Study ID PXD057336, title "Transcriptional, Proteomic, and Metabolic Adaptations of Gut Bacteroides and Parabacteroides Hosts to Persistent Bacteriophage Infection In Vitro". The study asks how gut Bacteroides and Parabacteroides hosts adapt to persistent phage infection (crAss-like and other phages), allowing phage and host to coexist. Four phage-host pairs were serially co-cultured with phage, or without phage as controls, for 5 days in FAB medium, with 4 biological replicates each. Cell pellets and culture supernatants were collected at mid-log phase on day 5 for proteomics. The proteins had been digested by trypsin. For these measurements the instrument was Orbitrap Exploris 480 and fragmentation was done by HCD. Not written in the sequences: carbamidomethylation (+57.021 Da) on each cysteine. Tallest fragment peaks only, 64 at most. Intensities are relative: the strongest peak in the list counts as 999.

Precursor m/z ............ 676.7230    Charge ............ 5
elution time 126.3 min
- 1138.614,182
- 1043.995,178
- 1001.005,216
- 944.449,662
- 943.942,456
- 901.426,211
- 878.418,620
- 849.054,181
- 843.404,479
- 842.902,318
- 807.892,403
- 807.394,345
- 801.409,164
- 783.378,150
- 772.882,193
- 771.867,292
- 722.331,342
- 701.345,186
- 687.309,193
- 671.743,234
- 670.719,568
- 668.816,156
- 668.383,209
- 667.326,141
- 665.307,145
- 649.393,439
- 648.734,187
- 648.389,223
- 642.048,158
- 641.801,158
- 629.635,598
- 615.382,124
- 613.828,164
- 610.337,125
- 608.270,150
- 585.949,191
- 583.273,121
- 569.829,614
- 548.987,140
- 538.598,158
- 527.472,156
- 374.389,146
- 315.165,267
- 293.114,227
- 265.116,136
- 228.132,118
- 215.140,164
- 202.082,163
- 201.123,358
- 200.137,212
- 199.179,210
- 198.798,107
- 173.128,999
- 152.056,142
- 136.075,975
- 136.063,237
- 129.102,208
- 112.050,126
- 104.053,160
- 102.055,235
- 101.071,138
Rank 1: TVNLSEGVYESNSIMAAAVAAHECGHAVQHAR (good, 90%)
Mass error: -1.4 ppm
Cleavages seen: 12 of 31
Fragment ions:
173.128,a2
136.075,imm. Y
944.449,y18^2+ iso1
878.418,y17^2+
629.635,y18^3+
843.404,y16^2+ iso1
943.942,y18^2+
807.892,y15^2+ iso1
201.123,b2
807.394,y15^2+
722.331,y13^2+
842.902,y16^2+
771.867,y14^2+
315.165,b3
102.055,imm. E
293.114,internal YE
200.137,internal NL-28
585.949,y17^3+
701.345,b7
1043.995,y20^2+
801.409,y7-17
202.082,internal SN
104.053,imm. M
538.598,y15^3+
783.378,b8-17
667.326,y19^3+
101.071,imm. Q
265.116,internal YE-28
610.337,y5
228.132,internal NL